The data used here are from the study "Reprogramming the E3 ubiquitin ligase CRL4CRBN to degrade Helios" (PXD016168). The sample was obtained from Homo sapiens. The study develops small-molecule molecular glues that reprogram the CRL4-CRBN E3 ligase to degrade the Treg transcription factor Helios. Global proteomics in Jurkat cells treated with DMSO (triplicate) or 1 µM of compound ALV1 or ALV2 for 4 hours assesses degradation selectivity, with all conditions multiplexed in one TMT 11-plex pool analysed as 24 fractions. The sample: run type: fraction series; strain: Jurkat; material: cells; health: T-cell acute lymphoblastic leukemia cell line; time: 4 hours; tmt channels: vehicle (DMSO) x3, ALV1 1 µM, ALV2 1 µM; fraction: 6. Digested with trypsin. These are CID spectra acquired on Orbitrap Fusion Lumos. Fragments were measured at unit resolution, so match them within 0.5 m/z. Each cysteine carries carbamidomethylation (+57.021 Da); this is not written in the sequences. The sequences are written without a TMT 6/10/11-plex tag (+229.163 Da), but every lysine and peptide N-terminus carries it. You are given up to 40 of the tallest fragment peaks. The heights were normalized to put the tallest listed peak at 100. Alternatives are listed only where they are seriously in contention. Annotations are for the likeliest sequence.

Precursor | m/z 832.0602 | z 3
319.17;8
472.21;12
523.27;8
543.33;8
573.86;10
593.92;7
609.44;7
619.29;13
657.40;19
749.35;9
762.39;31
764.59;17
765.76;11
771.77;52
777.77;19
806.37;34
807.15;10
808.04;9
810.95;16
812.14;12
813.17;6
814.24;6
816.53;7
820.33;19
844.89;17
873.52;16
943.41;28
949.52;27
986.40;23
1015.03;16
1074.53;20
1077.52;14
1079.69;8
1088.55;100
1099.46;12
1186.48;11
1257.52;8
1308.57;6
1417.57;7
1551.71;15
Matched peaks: y2 (319.17); y4 (523.27); y6 (749.35); y7 (806.37); y8 (943.41); y8++ (472.21); y10 (1099.46); y11 (1186.48); y11++ (593.92); y12 (1257.52); y13 (1417.57); b3 (543.33); b4 (657.40); b5 (820.33); b6 (949.52); b7 (1077.52); b8++ (619.29); b9 (1308.57); b12 (1551.71); b13++ (844.89); b14++ (873.52); b16++ (986.40); b17++ (1015.03); b18++ (1088.55); b19+++ (771.77); b18-H2O++ (1079.69)
Rank 1: LTVNYEQCASGVHGPEGFHY
P(correct): 99%
Mods: only the fixed ones
Formula: C108[13C]4H161N28[15N]O34S
Matched intensity: 73%
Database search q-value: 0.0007
Protein: Interferon-induced, double-stranded RNA-activated protein kinase (EIF2AK2, P19525)
Location: 114-133
Measured neutral mass: 2493.159 Da
Order not shown by the fragments: L1-V3, G11-V12, P15-E16